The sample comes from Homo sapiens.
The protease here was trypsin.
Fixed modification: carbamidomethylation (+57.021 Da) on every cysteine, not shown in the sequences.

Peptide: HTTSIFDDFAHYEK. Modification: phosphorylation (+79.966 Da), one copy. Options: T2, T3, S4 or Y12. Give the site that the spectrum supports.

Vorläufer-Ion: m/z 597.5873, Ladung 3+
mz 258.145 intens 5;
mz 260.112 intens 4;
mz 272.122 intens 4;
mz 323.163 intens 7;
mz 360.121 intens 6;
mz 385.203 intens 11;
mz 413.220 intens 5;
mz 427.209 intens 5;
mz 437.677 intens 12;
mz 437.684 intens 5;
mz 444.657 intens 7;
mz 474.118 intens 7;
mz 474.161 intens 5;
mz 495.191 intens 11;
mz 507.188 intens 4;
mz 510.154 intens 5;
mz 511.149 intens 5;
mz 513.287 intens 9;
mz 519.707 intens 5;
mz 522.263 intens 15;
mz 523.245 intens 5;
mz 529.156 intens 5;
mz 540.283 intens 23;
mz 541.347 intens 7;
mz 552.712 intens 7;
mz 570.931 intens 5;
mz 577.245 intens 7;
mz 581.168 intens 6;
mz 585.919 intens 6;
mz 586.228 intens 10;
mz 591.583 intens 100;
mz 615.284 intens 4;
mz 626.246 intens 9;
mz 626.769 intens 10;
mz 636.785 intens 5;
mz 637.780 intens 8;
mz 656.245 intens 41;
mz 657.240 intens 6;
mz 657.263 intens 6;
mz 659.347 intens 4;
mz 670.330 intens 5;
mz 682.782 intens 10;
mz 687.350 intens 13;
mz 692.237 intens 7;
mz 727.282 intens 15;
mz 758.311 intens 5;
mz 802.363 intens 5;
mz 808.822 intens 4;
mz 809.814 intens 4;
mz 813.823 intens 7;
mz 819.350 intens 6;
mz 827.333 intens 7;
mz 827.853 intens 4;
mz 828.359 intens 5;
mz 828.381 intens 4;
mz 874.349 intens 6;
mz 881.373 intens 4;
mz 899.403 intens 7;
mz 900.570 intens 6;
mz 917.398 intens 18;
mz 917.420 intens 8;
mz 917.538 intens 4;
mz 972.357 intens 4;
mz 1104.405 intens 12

With the modification at Y12, the peptide reads HTTSIFDDFAHY[+79.9663]EK. ion(s): b(5)+ at 540.283, y(4)+ at 656.245 and b(8)+ at 917.398 | fits: Y12 | does not fit: S4. On the basis of b(5)+ at 540.283, y(4)+ at 656.245 and b(8)+ at 917.398, the site that fits is Y12, not T3. Y12 accounts for b(5)+ at 540.283, y(4)+ at 656.245 and b(8)+ at 917.398, which T2 cannot do.

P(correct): 99%
Identified fragments: 258.145 y(2)-H2O+, 437.677 y(6)++, 495.191 y(7)++, 522.263 b(5)-H2O+, 540.283 b(5)+, 552.712 y(8)++, 591.583 parent-H2O+++, 626.246 y(9)++, 636.785 b(11)++, 656.245 y(4)+, 659.347 a(6)+, 682.782 y(10)++, 687.350 b(6)+, 727.282 y(5)+, 758.311 b(12)++, 802.363 b(7)+, 813.823 b(13)-H2O++, 827.333 y(13)++, 874.349 y(6)+, 899.403 b(8)-H2O+, 917.398 b(8)+, 972.357 y(7)-NH3+, 1104.405 y(8)+